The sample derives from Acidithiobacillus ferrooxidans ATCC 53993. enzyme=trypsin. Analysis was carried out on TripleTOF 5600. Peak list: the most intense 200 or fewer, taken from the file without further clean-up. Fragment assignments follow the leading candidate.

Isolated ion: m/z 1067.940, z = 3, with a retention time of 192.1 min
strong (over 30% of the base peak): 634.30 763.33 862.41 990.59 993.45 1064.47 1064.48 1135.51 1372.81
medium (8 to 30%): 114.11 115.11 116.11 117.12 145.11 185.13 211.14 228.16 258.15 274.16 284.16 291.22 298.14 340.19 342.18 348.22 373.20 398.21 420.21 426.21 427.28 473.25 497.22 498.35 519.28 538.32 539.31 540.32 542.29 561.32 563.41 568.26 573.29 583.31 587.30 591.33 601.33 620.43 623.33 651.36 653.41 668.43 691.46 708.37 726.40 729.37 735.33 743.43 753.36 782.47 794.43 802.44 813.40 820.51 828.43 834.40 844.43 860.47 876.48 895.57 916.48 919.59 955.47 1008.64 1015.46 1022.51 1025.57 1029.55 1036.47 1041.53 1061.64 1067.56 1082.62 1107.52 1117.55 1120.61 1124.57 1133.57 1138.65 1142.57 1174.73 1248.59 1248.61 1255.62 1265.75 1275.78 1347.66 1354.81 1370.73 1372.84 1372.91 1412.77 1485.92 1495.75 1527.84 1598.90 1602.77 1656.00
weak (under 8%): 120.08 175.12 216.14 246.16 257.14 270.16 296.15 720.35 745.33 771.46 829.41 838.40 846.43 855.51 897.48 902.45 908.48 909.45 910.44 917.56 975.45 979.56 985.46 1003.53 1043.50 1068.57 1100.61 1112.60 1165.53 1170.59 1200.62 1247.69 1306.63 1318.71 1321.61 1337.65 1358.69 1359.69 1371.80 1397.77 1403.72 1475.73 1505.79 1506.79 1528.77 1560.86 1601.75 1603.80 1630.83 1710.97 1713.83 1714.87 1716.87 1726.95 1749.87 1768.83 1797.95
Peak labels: 291.22 (y1 +K(itraq4)) | 563.41 (y2 +K(itraq4)) | 620.43 (y3 +G) | 691.46 (y4 +A) | 820.51 (y5 +E) | 919.59 (y6 +V) | 1061.64 (y8 +AA) | 1174.73 (y9 +L) | 1275.78 (y10 +T) | 1372.84 (y11 +P) | 1485.92 (y12 +L) | 1656.00 (y14 +GL) | 420.21 (b3 +(itraq4)-MSG) | 519.28 (b4 +V) | 634.30 (b5 +D) | 763.33 (b6 +E) | 862.41 (b7 +V) | 993.45 (b8 +M) | 1064.48 (b9 +A) | 1135.51 (b10 +A) | 1248.61 (b11 +I) | 1347.66 (b12 +V) | 1475.73 (b14 +GA) | 1603.80 (b16 +AG) | 1716.87 (b17 +L) | 1354.81 (y11-H2O) | 855.51 (y15-NH3^2) | 745.33 (b6-H2O) | 975.45 (b8-H2O) | 1528.77 (b15-H2O) | 1107.52 (a10) | 185.13 (int AI) | 145.11 (tag ion) | 114.11 (tag reporter) | 115.11 (tag reporter) | 116.11 (tag reporter) | 117.12 (tag reporter)
First choice: (itraq4)-MSGVDEVMAAIVGAAGLLPTLAAVEAGK(itraq4)K(itraq4)
Conf.: confident, 99%
Next best: none in contention
Mods: an iTRAQ 4-plex tag on the N-terminus, an iTRAQ 4-plex tag on K28 and an iTRAQ 4-plex tag on K29 | Theoretical neutral mass: 3200.7878 Da | Protein match: 1-deoxy-D-xylulose 5-phosphate reductoisomerase (dxr, B5EQQ4) | Position in protein: 93-121 | Measured neutral mass: 3200.798 Da